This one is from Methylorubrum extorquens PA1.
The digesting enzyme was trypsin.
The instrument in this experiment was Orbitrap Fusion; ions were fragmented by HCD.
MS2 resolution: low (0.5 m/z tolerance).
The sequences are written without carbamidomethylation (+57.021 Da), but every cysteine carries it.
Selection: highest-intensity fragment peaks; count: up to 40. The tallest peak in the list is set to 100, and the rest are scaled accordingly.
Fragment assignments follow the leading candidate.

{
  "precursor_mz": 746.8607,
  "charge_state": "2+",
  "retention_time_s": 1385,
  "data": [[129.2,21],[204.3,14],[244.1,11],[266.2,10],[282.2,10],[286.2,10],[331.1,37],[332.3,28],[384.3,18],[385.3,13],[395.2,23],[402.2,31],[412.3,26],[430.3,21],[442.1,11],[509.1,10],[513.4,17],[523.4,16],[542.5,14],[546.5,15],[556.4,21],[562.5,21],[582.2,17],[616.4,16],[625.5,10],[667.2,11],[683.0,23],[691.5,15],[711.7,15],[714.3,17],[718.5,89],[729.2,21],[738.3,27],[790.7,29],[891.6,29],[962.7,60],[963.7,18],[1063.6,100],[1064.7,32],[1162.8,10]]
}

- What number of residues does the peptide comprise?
  15 residues long.

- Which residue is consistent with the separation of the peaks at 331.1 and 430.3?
  Delta = 99.2; match: valine (V) (residue mass 99.1).

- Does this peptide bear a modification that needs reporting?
  Modifications to report: none.

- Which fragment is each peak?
  129.2: b2 | 204.3: y2 | 244.1: b3 | 331.1: b4 | 332.3: y3 | 402.2: a5 | 412.3: b5-H2O | 430.3: b5 | 513.4: b6-H2O | 523.4: y10-H2O++ | 562.5: y5 | 582.2: y11++ | 616.4: y12-H2O++ | 625.5: y12++ | 683.0: y13++ | 691.5: y6 | 718.5: y14++ | 891.6: y8 | 962.7: y9 | 963.7: y9 isotope | 1063.6: y10 | 1064.7: y10 isotope | 1162.8: y11

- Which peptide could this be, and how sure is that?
  GADSVTATVEDDKGK [very high]